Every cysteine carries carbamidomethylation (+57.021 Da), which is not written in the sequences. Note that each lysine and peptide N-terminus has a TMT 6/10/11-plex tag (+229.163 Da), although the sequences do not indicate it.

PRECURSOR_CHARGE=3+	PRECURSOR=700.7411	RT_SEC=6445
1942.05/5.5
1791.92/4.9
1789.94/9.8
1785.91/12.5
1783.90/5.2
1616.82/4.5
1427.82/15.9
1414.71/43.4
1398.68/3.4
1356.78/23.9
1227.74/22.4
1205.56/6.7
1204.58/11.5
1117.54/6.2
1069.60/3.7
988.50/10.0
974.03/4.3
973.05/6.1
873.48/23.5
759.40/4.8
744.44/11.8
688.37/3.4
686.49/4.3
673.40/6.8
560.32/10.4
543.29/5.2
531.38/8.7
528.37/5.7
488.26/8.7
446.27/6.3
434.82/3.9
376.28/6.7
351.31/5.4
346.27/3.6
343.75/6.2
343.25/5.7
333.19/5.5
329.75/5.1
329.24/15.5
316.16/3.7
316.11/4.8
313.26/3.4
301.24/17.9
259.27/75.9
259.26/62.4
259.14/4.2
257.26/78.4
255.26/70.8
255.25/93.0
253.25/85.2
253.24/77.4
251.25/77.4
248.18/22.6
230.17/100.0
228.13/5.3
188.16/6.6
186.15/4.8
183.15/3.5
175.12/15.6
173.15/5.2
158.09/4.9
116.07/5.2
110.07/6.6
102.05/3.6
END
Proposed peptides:
* VKPLSEDEAINLGTR [0.50]
* VKPLSEDEALNLGTR [0.50]
Fragment annotation (best match): imm E at 102.05 | y(1)-17 at 158.09 | y(1) at 175.12 | tag ion at 230.17 | y(2)-17 at 259.14 | a(1) at 301.24 | internal DEA at 316.11 | y(3)-17 at 316.16 | b(1) at 329.24 | y(3) at 333.19 | b(2)(2+) at 343.75 | y(4) at 446.27 | y(5)-17 at 543.29 | y(5) at 560.32 | y(6) at 673.40 | b(2) at 686.49 | y(7) at 744.44 | y(8) at 873.48 | y(9) at 988.50 | y(10) at 1117.54 | y(11) at 1204.58 | b(7) at 1227.74 | b(8) at 1356.78 | y(13) at 1414.71 | b(9) at 1427.82

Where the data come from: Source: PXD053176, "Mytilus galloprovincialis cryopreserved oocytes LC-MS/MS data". The sample was taken from Mytilus galloprovincialis. Experimental condition: material: oocytes; multiplexed conditions: seawater control, DMSO 1.5 M, ethylene glycol 1.5 M, each cryoprotectant with flash freezing or monitored slow freezing; fraction: 4. Protein digestion was performed with trypsin. Analysis was carried out on LTQ Orbitrap Elite.